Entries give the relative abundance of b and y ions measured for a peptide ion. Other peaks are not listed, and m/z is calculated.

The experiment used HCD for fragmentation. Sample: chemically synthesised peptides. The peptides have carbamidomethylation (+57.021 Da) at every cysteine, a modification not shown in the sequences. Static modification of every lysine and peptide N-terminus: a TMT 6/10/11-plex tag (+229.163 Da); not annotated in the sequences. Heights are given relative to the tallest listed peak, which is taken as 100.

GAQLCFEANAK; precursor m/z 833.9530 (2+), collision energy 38
376.276 100 "y1+", 486.287 49 "b3+"
561.356 47 "y3+", 759.402 29 "b5+"
358.229 28 "b2+", 632.393 24 "y4+"
599.371 21 "b4+", 447.313 20 "y2+"
1035.513 20 "b7+", 287.192 16 "b1+"
761.435 14 "y5+", 1068.535 14 "y7+"
1106.550 12 "b8+", 906.471 11 "b6+"
908.504 9 "y6+", 1220.593 9 "b9+"
1291.630 6 "b10+", 1181.619 5 "y8+"
1309.677 5 "y9+"

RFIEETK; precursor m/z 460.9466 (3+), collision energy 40
376.276 100 "y1+", 477.323 75 "y2+"
606.366 44 "y3+", 193.639 43 "b1++"
735.409 28 "y4+", 388.237 27 "b4++"
452.758 20 "b5++", 386.271 19 "b1+"
267.173 14 "b2++", 775.466 14 "b4+"
533.340 11 "b2+", 904.509 10 "b5+"
646.424 7 "b3+", 995.561 7 "y6+"
323.716 6 "b3++", 503.282 6 "b6++"
848.493 6 "y5+", 1005.557 6 "b6+"
239.165 4 "y2++"

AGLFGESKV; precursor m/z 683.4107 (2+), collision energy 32
471.313 100 "b3+", 624.871 96 "b8++"
301.207 80 "b1+", 748.440 73 "y5+"
562.376 67 "y3+", 618.381 60 "b4+"
895.509 59 "y6+", 1065.614 43 "y8+"
804.445 42 "b6+", 358.229 39 "b2+"
675.403 20 "b5+", 475.344 16 "y2+"
691.419 13 "y4+", 891.477 10 "b7+"
1008.593 9 "y7+"

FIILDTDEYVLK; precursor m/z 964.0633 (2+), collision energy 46
377.239 100 "b1+", 490.323 57 "b2+"
603.407 26 "b3+", 376.276 22 "y1+"
489.360 19 "y2+", 831.518 12 "b5+"
1047.592 8 "b7+", 716.491 7 "b4+"
588.428 6 "y3+", 1176.635 3 "b8+"
751.492 2 "y4+", 880.534 1 "y5+"
932.565 1 "b6+"

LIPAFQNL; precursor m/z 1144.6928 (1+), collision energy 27
456.338 100 "b2+", 689.362 60 "y6+"
343.254 25 "b1+", 771.497 20 "b5+"
899.555 20 "b6+", 624.428 16 "b4+"
1013.598 14 "b7+", 802.446 12 "y7+"
374.203 3 "y3+", 521.272 2 "y4+"
553.391 2 "b3+"

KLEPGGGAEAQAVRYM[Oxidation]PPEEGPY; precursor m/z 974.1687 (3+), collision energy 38
279.134 100 "y2+", 415.281 53 "b3++"
829.555 33 "b3+", 788.346 30 "y7+"
649.379 29 "b9++", 587.428 26 "b1+"
336.155 23 "y3+", 549.340 21 "b7++"
584.858 17 "b8++", 684.898 15 "b10++"
748.927 15 "b11++", 912.031 13 "b14++"
700.512 11 "b2+", 784.446 11 "b12++"
993.562 11 "b15++", 350.760 9 "b2++"
294.218 8 "b1++", 691.293 8 "y6+"
1067.080 7 "b16++", 463.807 6 "b4++"
492.318 6 "b5++", 520.829 6 "b6++"
182.081 4 "y1+", 833.980 3 "b13++"
1297.752 3 "b9+", 465.198 2 "y4+"
983.629 2 "b5+", 1097.672 2 "b7+"
1168.709 2 "b8+", 1228.654 2 "b19++"
1293.175 2 "b20++", 1321.686 2 "b21++"
1368.789 2 "b10+", 1040.651 1 "b6+"

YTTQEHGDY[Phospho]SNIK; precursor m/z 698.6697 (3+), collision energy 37
852.430 100 "b5+", 376.276 92 "y1+"
581.272 63 "b8++", 495.248 48 "b6++"
723.387 47 "b4+", 621.789 41 "y8++"
1105.513 39 "y7+", 690.435 38 "y4+"
489.360 32 "y2+", 603.403 31 "y3+"
523.759 26 "b7++", 595.329 23 "b3+"
702.787 20 "b9++", 933.464 19 "y5+"
393.234 17 "b1+", 494.281 15 "b2+"
803.325 15 "b11++", 1048.491 14 "y6+"
989.489 13 "b6+", 746.303 7 "b10++"
1242.572 4 "y8+", 686.311 3 "y9++"
859.867 3 "b12++", 553.260 2 "y7++"
1161.537 2 "b8+"

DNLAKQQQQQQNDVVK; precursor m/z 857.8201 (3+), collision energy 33
376.276 100 "y1+", 574.413 70 "y3+"
475.344 60 "y2+", 692.901 55 "b8++"
756.930 55 "b9++", 820.960 53 "b10++"
345.197 43 "b1+", 999.524 41 "b13++"
628.872 39 "b7++", 803.482 36 "y5+"
884.989 30 "b11++", 564.843 28 "b6++"
500.813 27 "b5++", 689.440 24 "y4+"
1000.568 20 "y13++", 931.541 18 "y6+"
572.324 17 "b3+", 459.240 16 "b2+"
643.361 16 "b4+", 1049.058 14 "b14++"
942.010 13 "b12++", 1098.592 12 "b15++"
1059.600 11 "y7+", 1114.132 10 "y15++"
965.050 9 "y12++", 1187.658 6 "y8+"
1128.678 4 "b6+", 1057.110 3 "y14++"
1256.736 3 "b7+", 594.333 2 "y8++"
1384.795 2 "b8+", 658.362 1 "y9++"

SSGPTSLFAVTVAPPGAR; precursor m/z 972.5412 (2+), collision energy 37
497.283 100 "y5+", 859.472 52 "b7+"
317.202 47 "b1+", 746.388 46 "b6+"
1077.578 45 "b9+", 1085.610 44 "y11+"
1006.541 43 "b8+", 175.119 42 "y1+"
404.234 40 "b2+", 461.256 40 "b3+"
568.320 40 "y6+", 768.436 33 "y8+"
938.542 33 "y10+", 1176.646 32 "b10+"
1540.848 26 "y16+", 659.356 22 "b5+"
867.505 21 "y9+", 1447.799 21 "b13+"
1627.880 21 "y17+", 1198.694 20 "y12+"
1483.827 20 "y15+", 1277.694 19 "b11+"
1285.726 18 "y13+", 667.389 16 "y7+"
400.230 13 "y4+", 1376.762 9 "b12+"
1386.774 6 "y14+", 558.308 4 "b4+"
246.156 3 "y2+", 303.178 3 "y3+"
814.444 1 "y17++"

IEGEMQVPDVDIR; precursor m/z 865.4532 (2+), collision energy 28
288.203 100 "y2+", 502.298 22 "y4+"
1016.528 20 "b7+", 917.460 13 "b6+"
1442.703 12 "b11+", 175.119 11 "y1+"
343.254 10 "b1+", 472.297 10 "b2+"
714.378 10 "y6+", 1228.608 8 "b9+"
658.361 7 "b4+", 789.401 4 "b5+"
1387.652 4 "y12+", 1258.610 3 "y11+"
403.230 2 "y3+", 813.446 2 "y7+"
1072.546 2 "y9+", 529.318 1 "b3+"
941.505 1 "y8+"

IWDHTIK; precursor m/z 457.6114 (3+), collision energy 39
644.361 100 "b3+", 376.276 68 "y1+"
489.360 47 "y2+", 343.254 30 "b1+"
590.407 29 "y3+", 391.213 15 "b4++"
529.334 12 "b2+", 441.737 3 "b5++"
781.419 3 "b4+", 364.237 2 "y4++"
727.466 2 "y4+"

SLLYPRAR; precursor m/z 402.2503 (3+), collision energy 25
543.370 100 "b3+", 430.286 43 "b2+"
175.119 28 "y1+", 499.310 18 "y4+"
480.297 16 "b6++", 706.434 16 "b4+"
250.159 15 "y4++", 388.232 11 "y6++"
515.816 11 "b7++", 444.774 8 "y7++"
246.156 6 "y2+", 331.690 6 "y5++"
317.202 5 "b1+", 662.373 4 "y5+"

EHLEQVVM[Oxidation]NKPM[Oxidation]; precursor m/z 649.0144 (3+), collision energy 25
263.106 100 "y2+", 433.732 98 "b5++"
483.266 72 "b6++", 841.969 52 "b10++"
532.801 24 "b7++", 606.318 24 "b8++"
881.442 20 "y5+", 734.407 16 "y4+"
738.398 16 "b4+", 620.364 14 "y3+"
866.457 14 "b5+", 369.703 12 "b4++"
980.511 12 "y6+", 496.272 10 "b2+"
965.525 10 "b6+", 441.225 8 "y5++"
490.759 8 "y6++", 609.356 6 "b3+"
166.053 4 "y1+", 663.340 4 "b9++"
1064.594 4 "b7+", 310.686 2 "y3++"
359.213 2 "b1+", 1079.579 2 "y7+"